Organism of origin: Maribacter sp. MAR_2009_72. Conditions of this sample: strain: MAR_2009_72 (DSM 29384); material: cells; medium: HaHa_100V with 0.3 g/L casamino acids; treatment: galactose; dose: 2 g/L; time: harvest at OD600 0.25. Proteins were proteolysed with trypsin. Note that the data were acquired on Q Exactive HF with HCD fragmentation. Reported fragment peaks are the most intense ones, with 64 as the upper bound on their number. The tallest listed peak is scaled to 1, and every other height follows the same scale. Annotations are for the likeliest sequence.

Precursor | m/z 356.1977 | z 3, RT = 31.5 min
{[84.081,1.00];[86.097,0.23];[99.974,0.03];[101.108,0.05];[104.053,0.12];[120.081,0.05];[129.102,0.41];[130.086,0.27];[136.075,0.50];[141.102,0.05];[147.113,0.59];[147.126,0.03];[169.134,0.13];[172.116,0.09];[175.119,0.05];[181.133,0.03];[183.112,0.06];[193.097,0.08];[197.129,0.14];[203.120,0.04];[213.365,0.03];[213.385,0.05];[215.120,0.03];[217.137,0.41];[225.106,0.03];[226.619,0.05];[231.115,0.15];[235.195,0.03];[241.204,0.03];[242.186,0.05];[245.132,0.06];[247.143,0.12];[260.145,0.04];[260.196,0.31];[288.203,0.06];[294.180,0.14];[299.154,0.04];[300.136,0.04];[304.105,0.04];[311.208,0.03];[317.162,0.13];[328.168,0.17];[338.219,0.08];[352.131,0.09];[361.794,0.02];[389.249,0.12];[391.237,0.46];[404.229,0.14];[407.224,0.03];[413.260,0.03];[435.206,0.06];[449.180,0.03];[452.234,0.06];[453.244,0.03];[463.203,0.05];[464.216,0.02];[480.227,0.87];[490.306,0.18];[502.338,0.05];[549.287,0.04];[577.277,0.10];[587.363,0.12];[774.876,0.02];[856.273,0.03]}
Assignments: {"84.081": "immonium K-17", "86.097": "immonium L/I", "101.108": "a1", "104.053": "immonium M", "129.102": "y1-18", "130.086": "y1-17", "136.075": "immonium Y", "147.113": "y1", "169.134": "internal PV-28", "197.129": "internal PV", "203.120": "internal VM-28", "217.137": "internal MI-28", "231.115": "internal VM", "242.186": "y2-18", "245.132": "internal MI", "260.145": "b2", "260.196": "y2", "294.180": "y5^2+", "299.154": "b3-18", "300.136": "b3-17", "317.162": "b3", "328.168": "internal PVM", "352.131": "internal MGY", "391.237": "y3", "404.229": "y7^2+", "452.234": "b8-17^2+", "463.203": "b4-17", "480.227": "b4", "490.306": "y4", "549.287": "a5", "577.277": "b5", "587.363": "y5"}
Peptide: KMGYPVMIK (confidence 99%)
Calculated monoisotopic mass: 1065.5715 Da
Share of listed intensity explained: 83%
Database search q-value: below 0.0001
Order taken from the database: K1-M2